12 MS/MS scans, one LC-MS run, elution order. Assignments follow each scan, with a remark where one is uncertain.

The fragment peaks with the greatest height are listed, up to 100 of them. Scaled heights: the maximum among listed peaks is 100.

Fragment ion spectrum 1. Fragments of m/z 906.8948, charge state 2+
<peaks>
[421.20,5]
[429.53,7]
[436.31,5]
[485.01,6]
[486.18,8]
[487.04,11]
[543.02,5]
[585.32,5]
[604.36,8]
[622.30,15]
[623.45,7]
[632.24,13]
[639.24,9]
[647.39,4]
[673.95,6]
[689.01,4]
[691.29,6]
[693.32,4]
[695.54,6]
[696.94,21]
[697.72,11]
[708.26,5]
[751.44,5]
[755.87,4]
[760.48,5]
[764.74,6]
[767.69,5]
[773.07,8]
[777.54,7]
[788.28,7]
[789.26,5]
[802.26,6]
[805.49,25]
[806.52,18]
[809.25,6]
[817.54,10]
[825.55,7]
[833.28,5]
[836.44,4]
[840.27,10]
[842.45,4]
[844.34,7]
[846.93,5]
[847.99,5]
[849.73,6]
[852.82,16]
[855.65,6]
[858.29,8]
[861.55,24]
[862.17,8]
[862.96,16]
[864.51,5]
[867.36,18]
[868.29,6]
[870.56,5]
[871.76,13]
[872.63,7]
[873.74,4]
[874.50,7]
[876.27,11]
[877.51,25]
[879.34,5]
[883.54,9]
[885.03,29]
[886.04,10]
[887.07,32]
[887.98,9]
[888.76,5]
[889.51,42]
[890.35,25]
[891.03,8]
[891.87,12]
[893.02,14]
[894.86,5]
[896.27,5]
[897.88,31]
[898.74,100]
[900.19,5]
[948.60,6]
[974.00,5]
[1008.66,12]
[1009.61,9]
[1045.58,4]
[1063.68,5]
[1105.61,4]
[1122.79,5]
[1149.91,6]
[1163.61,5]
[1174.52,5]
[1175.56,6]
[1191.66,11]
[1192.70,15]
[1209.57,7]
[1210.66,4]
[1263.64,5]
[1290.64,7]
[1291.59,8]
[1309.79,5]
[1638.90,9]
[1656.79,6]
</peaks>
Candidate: RTSC(cam)VSNPC(cam)Q(deam)VTC(cam)SR
Conf.: probable
Next best: none
Fragment ions:
* 897.88 = p-18^2
* 805.49 = b7
* 1192.70 = y10-17
* 622.30 = y5
* 1008.66 = y8
* 1191.66 = b10
* 1638.90 = b14
* 1009.61 = y8 M+1
* 1291.59 = y11-17
* 1209.57 = y10
* 623.45 = y5 M+1
* 1656.79 = y14
* 1174.52 = b10-17
* 751.44 = y6
* 1210.66 = y10 M+1
* 1105.61 = y9-17
* 1045.58 = b9-17

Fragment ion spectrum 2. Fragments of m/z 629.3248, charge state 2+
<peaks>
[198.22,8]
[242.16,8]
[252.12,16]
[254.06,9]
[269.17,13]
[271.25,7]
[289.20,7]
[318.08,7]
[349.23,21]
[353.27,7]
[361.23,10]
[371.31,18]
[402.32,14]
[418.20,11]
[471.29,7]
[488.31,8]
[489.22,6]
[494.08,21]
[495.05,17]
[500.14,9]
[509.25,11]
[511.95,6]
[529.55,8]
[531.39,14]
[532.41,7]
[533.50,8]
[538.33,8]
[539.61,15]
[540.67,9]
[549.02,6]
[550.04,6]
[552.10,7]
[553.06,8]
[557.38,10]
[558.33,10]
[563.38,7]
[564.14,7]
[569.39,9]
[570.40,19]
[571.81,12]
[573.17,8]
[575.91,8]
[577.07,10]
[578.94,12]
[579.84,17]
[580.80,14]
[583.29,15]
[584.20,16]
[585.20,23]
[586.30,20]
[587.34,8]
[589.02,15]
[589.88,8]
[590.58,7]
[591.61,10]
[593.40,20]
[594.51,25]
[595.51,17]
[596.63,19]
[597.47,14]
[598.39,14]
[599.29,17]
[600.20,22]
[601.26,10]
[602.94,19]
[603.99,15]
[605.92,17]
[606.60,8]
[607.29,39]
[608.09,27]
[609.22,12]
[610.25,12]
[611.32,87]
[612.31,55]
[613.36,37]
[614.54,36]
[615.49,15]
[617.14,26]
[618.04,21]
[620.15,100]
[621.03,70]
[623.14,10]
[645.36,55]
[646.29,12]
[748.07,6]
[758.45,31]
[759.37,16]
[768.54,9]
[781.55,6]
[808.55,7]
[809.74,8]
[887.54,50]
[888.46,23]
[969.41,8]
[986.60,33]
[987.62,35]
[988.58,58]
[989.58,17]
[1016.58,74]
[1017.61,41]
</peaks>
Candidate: LQQ(deam)ELDQLNR
Conf.: probable
Next best: none
Fragment ions:
* 620.15 = p-18^2
* 1016.58 = y8
* 645.36 = y5
* 887.54 = y7
* 1017.61 = y8 M+1
* 758.45 = y6
* 888.46 = y7 M+1
* 371.31 = b3
* 759.37 = y6 M+1
* 402.32 = y3
* 646.29 = y5 M+1
* 242.16 = b2
* 353.27 = b3-18
* 271.25 = y2-18
* 289.20 = y2

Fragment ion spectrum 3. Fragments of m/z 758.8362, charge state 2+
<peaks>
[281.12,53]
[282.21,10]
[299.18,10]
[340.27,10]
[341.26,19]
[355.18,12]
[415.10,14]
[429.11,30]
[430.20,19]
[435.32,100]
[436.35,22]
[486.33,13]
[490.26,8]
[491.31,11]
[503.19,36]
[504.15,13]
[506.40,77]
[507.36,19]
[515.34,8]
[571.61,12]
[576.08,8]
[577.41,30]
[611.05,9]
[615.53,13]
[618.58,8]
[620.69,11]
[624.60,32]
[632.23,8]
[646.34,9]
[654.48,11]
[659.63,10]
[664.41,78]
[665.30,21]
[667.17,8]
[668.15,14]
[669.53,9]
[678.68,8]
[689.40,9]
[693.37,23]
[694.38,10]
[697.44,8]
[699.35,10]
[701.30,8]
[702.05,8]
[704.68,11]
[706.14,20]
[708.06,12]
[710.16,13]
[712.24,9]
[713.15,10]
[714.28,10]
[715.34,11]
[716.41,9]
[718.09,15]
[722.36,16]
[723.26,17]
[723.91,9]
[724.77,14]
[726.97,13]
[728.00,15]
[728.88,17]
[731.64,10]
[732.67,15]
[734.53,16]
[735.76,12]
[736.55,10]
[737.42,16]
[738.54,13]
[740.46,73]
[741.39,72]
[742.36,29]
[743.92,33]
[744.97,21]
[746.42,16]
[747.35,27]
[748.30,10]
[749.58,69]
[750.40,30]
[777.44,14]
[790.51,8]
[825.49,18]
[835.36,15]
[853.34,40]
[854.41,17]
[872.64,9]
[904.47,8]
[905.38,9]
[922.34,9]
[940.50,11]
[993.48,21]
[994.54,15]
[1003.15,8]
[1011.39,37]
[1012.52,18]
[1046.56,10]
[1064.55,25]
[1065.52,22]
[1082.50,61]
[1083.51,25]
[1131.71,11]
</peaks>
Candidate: TGNRC(triox)C(cam)ISAAPYR
Conf.: probable
Next best: none
Fragment ions:
* 435.32 = y3
* 664.41 = y6
* 506.40 = y4
* 749.58 = p-18^2
* 1082.50 = b10
* 853.34 = b7
* 1011.39 = b9
* 577.41 = y5
* 1083.51 = b10 M+1
* 436.35 = y3 M+1
* 665.30 = y6 M+1
* 993.48 = b9-18
* 507.36 = y4 M+1
* 1012.52 = b9 M+1
* 854.41 = b7 M+1
* 723.26 = b6-17
* 994.54 = b9-18 M+1
* 835.36 = b7-18
* 777.44 = y7
* 940.50 = b8

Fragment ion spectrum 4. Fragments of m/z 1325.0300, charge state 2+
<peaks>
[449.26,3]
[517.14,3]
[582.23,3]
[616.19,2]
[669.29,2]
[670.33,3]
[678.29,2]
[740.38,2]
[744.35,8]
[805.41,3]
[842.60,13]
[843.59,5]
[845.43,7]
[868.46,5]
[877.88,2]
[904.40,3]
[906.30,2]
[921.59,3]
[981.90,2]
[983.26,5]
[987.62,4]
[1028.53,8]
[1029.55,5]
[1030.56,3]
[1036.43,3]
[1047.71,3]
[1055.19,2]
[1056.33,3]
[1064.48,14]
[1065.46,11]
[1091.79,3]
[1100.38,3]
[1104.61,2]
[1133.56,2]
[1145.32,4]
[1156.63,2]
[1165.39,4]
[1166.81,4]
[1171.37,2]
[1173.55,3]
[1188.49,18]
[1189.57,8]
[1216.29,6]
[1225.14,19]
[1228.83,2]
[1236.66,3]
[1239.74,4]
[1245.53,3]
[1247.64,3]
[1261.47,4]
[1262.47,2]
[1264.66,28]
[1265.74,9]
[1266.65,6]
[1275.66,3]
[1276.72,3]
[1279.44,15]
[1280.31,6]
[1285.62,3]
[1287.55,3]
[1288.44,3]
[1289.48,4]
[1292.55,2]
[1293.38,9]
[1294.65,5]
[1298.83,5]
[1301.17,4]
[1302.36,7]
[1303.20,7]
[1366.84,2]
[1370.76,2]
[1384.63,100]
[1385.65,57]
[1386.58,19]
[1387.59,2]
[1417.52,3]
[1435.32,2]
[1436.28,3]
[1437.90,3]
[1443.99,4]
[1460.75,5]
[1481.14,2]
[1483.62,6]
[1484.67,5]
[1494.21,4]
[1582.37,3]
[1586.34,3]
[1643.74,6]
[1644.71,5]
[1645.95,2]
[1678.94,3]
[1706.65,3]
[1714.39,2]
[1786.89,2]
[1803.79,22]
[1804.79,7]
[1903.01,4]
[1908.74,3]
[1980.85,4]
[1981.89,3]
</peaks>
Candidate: TVC(cam)C(cam)KPVC(cam)C(cam)VPVC(cam)C(cam)GAASSC(cam)C(cam)R with an M+1 precursor
Conf.: confident
Next best: none
Fragment ions:
* 1384.63 = y12
* 1385.65 = y12 M+1
* 1264.66 = b10
* 1803.79 = y15
* 1188.49 = y10
* 1064.48 = y18^2
* 1265.74 = b10 M+1
* 1189.57 = y10 M+1
* 1028.53 = y9
* 1804.79 = y15 M+1
* 845.43 = b7
* 1483.62 = y13
* 1643.74 = y14
* 1484.67 = y13 M+1
* 1460.75 = b12
* 868.46 = y8
* 1644.71 = y14 M+1
* 1029.55 = y9 M+1
* 987.62 = b8-18
* 1287.55 = y11
* 1288.44 = y11 M+1
* 582.23 = y4
* 1236.66 = a10
* 1247.64 = b10-17
* 740.38 = y6
* 669.29 = y5

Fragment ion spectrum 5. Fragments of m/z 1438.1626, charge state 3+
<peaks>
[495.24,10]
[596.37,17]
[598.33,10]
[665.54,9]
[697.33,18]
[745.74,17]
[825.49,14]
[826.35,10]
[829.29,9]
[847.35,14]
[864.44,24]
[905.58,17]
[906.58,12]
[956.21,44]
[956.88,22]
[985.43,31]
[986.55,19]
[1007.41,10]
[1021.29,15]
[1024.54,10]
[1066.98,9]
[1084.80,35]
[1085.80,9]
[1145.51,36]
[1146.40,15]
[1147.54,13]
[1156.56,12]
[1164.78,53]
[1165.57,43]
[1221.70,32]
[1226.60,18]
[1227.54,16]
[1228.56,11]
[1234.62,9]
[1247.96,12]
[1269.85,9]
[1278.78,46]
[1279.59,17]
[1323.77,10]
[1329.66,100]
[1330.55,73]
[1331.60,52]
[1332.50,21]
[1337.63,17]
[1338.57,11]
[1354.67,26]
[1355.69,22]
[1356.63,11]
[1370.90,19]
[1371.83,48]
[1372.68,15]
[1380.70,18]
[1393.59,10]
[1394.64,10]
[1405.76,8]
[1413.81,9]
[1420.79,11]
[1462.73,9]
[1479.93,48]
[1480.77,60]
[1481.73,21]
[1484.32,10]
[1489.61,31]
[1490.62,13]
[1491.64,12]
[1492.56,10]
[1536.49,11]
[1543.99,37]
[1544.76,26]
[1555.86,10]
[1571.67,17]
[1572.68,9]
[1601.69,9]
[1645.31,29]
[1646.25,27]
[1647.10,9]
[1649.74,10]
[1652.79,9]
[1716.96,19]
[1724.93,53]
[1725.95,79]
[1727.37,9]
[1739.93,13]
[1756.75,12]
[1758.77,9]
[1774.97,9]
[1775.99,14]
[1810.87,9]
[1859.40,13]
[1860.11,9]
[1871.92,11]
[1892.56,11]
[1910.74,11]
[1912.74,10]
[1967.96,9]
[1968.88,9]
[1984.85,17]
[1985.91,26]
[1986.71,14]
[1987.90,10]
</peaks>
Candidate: VNSC(cam)C(cam)GSVC(cam)SDQGC(cam)GQDLC(cam)Q(deam)ETC(cam)C(cam)C(cam)PSC(cam)C(cam)QTTC(cam)C(cam)R
Conf.: possible
Next best: VNSC(cam)C(cam)GSVC(cam)SDQGC(cam)GQDLC(cam)QETC(cam)C(cam)C(cam)PSC(cam)C(cam)Q(deam)TTC(cam)C(cam)R - possible
Fragment ions for the first candidate:
* 1329.66 = y10
* 1330.55 = y10 M+1
* 1724.93 = y27^2
* 1164.78 = y17^2
* 1479.93 = y23^2
* 1371.83 = y21^2
* 1278.78 = y19^2
* 956.21 = y14^2
* 1543.99 = y24^2
* 1145.51 = y8
* 1221.70 = y18^2
* 1489.61 = y11
* 985.43 = y7
* 1645.31 = y26^2
* 1354.67 = b12
* 1985.91 = b18 M+1
* 864.44 = b8
* 1355.69 = b12 M+1
* 986.55 = y7 M+1
* 697.33 = y5
* 1226.60 = b11
* 905.58 = y13^2
* 596.37 = y4
* 1571.67 = b14
* 1984.85 = b18
* 1227.54 = b11 M+1
* 1146.40 = y8 M+1
* 825.49 = y6 or y12^2
* 1490.62 = y11 M+1
* 1859.40 = b31^2
* 1756.75 = b16
* 1910.74 = y14
* 1393.59 = b13-18
* 1024.54 = b9
* 1007.41 = b9-17
* 1323.77 = b23-18^2
* 1649.74 = y12
* 1394.64 = b13-18 M+1
* 495.24 = y3
* 1774.97 = y28^2
* 665.54 = y10^2
* 1601.69 = y25^2
* 1572.68 = b14 M+1

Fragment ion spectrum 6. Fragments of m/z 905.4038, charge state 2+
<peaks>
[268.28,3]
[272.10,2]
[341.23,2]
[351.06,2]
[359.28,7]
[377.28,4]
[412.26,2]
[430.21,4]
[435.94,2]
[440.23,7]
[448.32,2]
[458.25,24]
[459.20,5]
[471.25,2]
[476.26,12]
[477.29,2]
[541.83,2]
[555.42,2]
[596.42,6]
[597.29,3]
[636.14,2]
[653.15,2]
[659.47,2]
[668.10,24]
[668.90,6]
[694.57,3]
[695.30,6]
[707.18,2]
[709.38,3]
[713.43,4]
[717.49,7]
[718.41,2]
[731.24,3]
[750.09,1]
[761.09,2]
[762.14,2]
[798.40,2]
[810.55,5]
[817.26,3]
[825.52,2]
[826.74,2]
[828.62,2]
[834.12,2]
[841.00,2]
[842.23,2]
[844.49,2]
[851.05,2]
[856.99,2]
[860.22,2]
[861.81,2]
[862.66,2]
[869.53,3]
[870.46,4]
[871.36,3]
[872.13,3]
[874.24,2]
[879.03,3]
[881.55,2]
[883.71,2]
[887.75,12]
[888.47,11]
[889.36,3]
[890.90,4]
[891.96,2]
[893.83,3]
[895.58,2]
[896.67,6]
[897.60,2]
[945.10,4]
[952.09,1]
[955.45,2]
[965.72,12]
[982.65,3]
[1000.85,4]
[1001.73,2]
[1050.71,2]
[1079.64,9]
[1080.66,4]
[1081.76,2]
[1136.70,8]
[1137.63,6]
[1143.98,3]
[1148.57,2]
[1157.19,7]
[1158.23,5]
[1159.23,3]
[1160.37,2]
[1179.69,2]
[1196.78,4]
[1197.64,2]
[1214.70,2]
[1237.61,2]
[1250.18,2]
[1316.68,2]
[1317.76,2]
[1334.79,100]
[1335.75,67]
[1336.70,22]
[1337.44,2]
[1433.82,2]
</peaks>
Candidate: (ac)-SC(cam)SVPTGPATTIC(cam)SSDK
Conf.: probable
Next best: none
Fragment ions:
* 1334.79 = y13
* 1335.75 = y13 M+1
* 668.10 = y13^2
* 458.25 = b4-18
* 965.72 = y9-17
* 476.26 = b4
* 1079.64 = y10
* 1136.70 = y11
* 359.28 = b3-18
* 717.49 = y14^2
* 596.42 = y5
* 1137.63 = y11 M+1
* 896.67 = p-18^2
* 459.20 = b4-18 M+1
* 1080.66 = y10 M+1
* 1196.78 = b12-18
* 377.28 = b3
* 713.43 = b7-18
* 709.38 = y6
* 841.00 = y16^2
* 1197.64 = b12-18 M+1
* 1316.68 = y13-18
* 477.29 = b4 M+1
* 761.09 = y15^2

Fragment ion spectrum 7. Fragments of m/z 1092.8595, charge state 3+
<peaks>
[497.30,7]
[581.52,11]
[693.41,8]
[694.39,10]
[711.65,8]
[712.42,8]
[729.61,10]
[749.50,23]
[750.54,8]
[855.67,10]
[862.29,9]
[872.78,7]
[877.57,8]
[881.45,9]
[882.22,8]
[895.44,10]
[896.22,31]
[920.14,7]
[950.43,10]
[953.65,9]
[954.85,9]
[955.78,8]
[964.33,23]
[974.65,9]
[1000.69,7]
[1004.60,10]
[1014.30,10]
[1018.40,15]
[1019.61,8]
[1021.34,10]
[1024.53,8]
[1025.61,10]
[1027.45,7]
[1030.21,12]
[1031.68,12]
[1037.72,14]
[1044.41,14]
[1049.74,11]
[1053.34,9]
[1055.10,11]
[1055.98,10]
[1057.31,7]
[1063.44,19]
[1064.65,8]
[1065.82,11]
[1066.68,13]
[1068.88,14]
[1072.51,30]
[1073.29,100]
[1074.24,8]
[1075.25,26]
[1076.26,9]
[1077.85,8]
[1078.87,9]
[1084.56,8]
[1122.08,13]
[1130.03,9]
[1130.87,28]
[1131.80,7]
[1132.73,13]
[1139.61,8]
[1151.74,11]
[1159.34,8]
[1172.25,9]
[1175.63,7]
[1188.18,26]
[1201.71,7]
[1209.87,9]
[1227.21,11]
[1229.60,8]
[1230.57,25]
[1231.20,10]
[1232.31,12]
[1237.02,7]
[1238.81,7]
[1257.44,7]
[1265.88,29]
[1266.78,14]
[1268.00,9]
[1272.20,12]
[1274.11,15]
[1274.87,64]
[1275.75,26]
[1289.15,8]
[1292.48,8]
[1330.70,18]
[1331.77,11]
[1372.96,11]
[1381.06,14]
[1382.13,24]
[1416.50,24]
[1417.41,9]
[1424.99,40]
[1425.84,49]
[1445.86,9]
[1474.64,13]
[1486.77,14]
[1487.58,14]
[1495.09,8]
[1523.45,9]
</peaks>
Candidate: ITNVSTISSNN(deam)GC(cam)HPGGLTVNNC(cam)QPAGHVLR with an M+1 precursor
Conf.: likely
Next best: ITNVSTISSN(deam)NGC(cam)HPGGLTVNNC(cam)QPAGHVLR with an M+1 precursor - unlikely; ITNVSTISSNNGC(cam)HPGGLTVN(deam)NC(cam)QPAGHVLR with an M+1 precursor - unlikely
Fragment ions for the first candidate:
* 1424.99 = y27^2
* 1072.51 = y20^2
* 1265.88 = y11 or y24-17^2
* 1230.57 = y23^2
* 964.33 = y18^2
* 749.50 = y7
* 1330.70 = y25^2
* 1274.11 = y24^2
* 1044.41 = y19^2
* 1486.77 = b14
* 1037.72 = y9
* 1487.58 = b14 M+1
* 1132.73 = b11
* 1474.64 = y28^2
* 581.52 = y5
* 1151.74 = y10
* 729.61 = b7
* 1130.03 = y21^2
* 750.54 = y7 M+1
* 877.57 = y8
* 1495.09 = b29^2
* 497.30 = b5-18
* 1000.69 = b10-17

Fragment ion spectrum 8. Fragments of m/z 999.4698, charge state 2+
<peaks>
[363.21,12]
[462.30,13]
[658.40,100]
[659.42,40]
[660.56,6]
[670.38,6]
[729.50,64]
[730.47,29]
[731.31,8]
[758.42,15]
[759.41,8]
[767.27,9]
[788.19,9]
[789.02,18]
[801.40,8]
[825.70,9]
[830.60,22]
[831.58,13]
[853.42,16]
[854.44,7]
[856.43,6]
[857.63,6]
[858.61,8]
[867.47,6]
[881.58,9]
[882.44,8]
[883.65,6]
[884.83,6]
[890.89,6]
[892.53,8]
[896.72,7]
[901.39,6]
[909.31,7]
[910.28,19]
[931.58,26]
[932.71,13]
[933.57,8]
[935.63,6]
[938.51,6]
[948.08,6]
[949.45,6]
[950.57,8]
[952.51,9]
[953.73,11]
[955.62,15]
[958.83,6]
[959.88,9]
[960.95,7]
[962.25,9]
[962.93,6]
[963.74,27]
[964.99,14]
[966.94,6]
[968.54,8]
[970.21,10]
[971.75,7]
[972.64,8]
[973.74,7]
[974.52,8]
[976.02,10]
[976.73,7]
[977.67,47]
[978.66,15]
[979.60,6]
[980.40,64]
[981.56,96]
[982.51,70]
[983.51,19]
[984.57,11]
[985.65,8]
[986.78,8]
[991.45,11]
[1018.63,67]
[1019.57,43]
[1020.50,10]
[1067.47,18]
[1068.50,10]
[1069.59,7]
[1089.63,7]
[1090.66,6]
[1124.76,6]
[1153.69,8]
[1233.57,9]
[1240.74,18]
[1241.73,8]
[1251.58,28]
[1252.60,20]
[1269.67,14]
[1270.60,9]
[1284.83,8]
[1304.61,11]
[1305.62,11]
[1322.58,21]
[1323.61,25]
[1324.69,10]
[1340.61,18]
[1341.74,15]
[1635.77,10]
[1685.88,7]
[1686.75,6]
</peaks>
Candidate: GGVVC(cam)GDLC(triox)ASTTAPVVSTR
Conf.: probable
Next best: none
Fragment ions:
* 658.40 = y6
* 1018.63 = y10
* 729.50 = y7
* 980.40 = b10
* 1019.57 = y10 M+1
* 659.42 = y6 M+1
* 730.47 = y7 M+1
* 1251.58 = b13-18
* 931.58 = y9
* 830.60 = y8
* 1322.58 = b14-18
* 1252.60 = b13-18 M+1
* 1067.47 = b11
* 1340.61 = b14
* 1240.74 = y12
* 758.42 = b8
* 1341.74 = b14 M+1
* 1269.67 = b13
* 462.30 = y4
* 831.58 = y8 M+1
* 932.71 = y9 M+1
* 363.21 = y3
* 1068.50 = b11 M+1
* 1635.77 = b17
* 1270.60 = b13 M+1
* 1241.73 = y12 M+1
* 759.41 = b8 M+1
* 1685.88 = y16
* 909.31 = b9
* 1089.63 = y11
* 1686.75 = y16 M+1

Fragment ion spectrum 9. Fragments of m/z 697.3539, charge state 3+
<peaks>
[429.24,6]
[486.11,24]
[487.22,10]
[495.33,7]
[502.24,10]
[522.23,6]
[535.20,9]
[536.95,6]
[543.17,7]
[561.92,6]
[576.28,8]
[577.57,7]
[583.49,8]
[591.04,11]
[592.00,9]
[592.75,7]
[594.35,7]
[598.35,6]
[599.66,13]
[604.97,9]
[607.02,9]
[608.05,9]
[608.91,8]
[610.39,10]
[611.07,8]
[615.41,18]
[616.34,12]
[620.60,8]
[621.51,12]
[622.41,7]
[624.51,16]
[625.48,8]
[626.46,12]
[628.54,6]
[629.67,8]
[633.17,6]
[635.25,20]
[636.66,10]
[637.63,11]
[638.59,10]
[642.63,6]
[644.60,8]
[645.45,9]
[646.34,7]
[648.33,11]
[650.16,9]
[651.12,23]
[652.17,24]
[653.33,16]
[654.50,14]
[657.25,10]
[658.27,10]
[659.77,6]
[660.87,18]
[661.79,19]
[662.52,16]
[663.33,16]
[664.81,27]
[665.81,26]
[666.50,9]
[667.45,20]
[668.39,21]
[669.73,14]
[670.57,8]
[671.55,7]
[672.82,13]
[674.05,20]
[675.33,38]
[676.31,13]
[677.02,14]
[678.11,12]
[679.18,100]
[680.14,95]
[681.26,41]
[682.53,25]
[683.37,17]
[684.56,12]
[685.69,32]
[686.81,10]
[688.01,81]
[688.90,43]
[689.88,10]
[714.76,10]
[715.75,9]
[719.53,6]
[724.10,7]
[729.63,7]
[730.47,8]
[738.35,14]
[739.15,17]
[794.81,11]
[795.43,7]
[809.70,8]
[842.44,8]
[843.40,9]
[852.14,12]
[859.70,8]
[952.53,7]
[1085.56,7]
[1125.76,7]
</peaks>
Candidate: no reliable match

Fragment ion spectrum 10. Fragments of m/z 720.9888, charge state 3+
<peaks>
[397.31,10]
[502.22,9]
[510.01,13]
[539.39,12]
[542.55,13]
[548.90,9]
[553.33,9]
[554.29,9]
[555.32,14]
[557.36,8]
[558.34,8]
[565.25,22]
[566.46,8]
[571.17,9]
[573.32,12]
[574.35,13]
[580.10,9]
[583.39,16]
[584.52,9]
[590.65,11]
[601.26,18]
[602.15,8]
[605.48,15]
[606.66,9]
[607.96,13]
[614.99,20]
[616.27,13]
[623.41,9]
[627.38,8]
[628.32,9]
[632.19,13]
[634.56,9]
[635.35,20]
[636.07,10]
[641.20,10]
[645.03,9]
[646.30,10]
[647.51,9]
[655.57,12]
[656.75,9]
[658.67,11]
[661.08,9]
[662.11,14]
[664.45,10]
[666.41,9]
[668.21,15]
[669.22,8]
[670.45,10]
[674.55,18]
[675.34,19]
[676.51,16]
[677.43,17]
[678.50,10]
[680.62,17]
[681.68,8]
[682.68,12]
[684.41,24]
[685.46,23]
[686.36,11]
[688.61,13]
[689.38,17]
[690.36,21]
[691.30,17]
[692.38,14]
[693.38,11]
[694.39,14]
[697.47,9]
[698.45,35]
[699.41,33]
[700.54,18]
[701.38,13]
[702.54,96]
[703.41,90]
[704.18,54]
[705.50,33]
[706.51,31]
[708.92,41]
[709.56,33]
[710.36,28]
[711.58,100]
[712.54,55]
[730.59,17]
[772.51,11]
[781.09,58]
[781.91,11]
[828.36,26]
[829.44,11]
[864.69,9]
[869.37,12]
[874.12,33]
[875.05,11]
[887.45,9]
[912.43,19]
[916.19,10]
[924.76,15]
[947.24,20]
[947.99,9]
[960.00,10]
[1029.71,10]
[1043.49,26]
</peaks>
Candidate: ELATWTPTEFR(cit)EC(cam)DYNK
Conf.: possible
Next best: ELATWTPTEFREC(cam)DYN(deam)K - unlikely
Fragment ions for the first candidate:
* 702.54 = b6
* 781.09 = y12^2
* 874.12 = y13^2
* 828.36 = y6
* 601.26 = b5
* 730.59 = y11^2
* 924.76 = y14^2
* 539.39 = y4
* 829.44 = y6 M+1
* 960.00 = y15^2
* 1029.71 = b9
* 602.15 = b5 M+1

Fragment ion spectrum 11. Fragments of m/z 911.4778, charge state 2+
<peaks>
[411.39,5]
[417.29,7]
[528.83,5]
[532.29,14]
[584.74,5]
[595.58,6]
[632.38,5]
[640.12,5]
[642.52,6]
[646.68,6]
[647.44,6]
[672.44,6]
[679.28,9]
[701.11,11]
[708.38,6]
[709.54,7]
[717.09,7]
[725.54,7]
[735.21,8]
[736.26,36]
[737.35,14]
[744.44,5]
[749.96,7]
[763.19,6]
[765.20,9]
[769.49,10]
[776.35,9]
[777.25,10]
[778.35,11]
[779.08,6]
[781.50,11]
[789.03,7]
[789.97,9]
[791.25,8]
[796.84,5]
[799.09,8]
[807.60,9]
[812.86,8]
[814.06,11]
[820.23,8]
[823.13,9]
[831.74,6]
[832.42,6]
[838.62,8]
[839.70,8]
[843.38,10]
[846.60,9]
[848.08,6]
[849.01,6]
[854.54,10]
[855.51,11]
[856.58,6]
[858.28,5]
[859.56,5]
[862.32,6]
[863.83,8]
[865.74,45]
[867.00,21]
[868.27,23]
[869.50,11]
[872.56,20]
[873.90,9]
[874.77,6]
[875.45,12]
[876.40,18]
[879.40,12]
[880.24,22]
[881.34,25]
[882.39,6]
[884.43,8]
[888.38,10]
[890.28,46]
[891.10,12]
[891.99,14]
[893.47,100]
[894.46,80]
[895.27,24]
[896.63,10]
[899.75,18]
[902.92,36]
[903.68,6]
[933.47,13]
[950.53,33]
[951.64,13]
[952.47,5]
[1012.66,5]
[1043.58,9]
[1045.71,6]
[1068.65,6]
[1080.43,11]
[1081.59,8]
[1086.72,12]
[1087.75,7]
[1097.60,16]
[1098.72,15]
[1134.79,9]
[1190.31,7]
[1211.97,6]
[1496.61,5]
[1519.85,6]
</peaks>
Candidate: ILVATNLFGR(cit)GM(ox)DIER
Conf.: probable
Next best: none
Fragment ions:
* 893.47 = y7
* 736.26 = y6
* 902.92 = p-18^2
* 950.53 = y8
* 872.56 = b8
* 876.40 = y7-17
* 1097.60 = y9
* 532.29 = y4
* 737.35 = y6 M+1
* 933.47 = y8-17
* 951.64 = y8 M+1
* 875.45 = y7-18
* 1086.72 = b10
* 855.51 = b8-17
* 854.54 = b8-18
* 679.28 = y5
* 1087.75 = b10 M+1
* 725.54 = b7
* 417.29 = y3
* 856.58 = b8-17 M+1
* 708.38 = b7-17
* 1068.65 = b10-18

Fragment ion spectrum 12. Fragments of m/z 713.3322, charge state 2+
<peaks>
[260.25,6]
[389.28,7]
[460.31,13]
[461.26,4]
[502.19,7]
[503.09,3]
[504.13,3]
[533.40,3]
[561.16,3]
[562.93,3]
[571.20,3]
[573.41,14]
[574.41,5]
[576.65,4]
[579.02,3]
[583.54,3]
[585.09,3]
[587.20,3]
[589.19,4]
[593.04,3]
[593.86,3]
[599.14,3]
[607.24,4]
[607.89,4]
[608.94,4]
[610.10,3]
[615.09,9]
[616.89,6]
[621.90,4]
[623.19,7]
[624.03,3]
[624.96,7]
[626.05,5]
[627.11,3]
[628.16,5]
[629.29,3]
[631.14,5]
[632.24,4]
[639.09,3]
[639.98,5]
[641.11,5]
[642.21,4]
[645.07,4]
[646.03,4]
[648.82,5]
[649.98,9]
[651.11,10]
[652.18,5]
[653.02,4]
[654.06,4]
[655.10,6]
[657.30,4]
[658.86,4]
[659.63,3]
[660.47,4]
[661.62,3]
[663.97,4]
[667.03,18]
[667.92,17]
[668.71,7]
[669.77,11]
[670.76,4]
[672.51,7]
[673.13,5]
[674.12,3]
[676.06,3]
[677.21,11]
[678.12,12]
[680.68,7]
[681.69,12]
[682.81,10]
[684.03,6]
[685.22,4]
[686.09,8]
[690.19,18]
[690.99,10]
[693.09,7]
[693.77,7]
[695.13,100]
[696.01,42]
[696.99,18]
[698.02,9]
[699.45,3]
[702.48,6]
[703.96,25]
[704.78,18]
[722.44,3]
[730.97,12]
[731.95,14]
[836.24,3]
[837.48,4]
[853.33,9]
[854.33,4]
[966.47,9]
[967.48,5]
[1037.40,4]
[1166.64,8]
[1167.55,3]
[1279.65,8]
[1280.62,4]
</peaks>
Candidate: DLNMDC(triox)IIAEIK
Conf.: probable
Next best: none
Fragment ions:
* 573.41 = y5
* 460.31 = y4
* 853.33 = b7
* 966.47 = b8
* 1166.64 = b10
* 1279.65 = b11
* 389.28 = y3
* 260.25 = y2
* 574.41 = y5 M+1
* 967.48 = b8 M+1
* 1037.40 = b9
* 854.33 = b7 M+1
* 589.19 = b5
* 461.26 = y4 M+1
* 1280.62 = b11 M+1
* 837.48 = y7
* 1167.55 = b10 M+1
* 836.24 = b7-17
* 571.20 = b5-18

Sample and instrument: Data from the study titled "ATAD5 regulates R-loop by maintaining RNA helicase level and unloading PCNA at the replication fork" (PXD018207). Sample from Homo sapiens. Experimental condition: strain: HEK293T; material: nuclear extract; extract: Strep-Tactin pull-down. Protease: trypsin. Peptides were fragmented with CID and the spectra were recorded on Orbitrap Fusion Lumos. Fragment tolerance: 0.5 m/z.